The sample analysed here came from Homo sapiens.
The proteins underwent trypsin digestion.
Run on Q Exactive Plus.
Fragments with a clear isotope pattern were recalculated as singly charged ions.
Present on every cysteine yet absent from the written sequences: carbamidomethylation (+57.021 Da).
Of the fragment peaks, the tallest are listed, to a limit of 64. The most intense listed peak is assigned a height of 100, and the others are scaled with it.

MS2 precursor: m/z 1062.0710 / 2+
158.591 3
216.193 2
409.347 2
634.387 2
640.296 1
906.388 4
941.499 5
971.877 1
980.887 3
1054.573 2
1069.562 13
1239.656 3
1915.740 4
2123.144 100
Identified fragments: 640.296 [b6-H2O], 941.499 [b9], 1054.573 [b10], 1069.562 [y10], 1239.656 [y12], 2123.144 [precursor]
Proposed peptide: LEGQETLLGLPPRVDAEASK (confidence 0.60)